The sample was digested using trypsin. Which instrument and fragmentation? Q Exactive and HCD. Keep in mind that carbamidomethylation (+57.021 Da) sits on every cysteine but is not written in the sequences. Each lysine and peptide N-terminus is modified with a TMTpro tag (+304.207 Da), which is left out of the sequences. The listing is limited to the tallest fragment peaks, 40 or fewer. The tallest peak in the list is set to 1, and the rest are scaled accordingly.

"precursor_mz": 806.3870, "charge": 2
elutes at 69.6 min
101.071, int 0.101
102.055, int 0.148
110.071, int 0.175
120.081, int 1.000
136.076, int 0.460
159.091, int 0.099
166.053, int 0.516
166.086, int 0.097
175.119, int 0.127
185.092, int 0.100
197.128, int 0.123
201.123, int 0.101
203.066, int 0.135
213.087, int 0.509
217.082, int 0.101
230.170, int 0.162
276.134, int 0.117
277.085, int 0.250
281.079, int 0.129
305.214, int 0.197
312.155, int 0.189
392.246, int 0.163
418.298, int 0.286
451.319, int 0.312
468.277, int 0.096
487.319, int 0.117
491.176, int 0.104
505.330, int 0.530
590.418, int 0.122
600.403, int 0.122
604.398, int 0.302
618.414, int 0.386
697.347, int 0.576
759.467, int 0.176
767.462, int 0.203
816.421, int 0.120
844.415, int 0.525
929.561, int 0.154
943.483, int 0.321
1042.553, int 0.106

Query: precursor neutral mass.
(m/z − 1.00728) × 2 = 1610.759 Da.

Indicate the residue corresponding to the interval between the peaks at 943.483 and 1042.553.
Between the peaks lies a gap of 99.070, matching valine (V), for which the residue mass is 99.068.

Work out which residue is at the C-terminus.
M, that is, methionine.

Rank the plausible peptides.
YNDFVVFQEM(ox)
How sure: 99%

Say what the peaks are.
imm. Q = 101.071; imm. E = 102.055; imm. F = 120.081; imm. Y = 136.076; y1 = 166.053; int FQ = 276.134; y2-H2O = 277.085; intact tag = 305.214; b1 = 468.277; b3 = 697.347; a4 = 816.421; b4 = 844.415; b5 = 943.483; b6 = 1042.553

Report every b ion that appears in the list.
b1, b3, b4, b5 and b6.

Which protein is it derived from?
Sorting nexin-8 (SNX8, Q9Y5X2), residues 110 to 119.

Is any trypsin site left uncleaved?
Count: 0.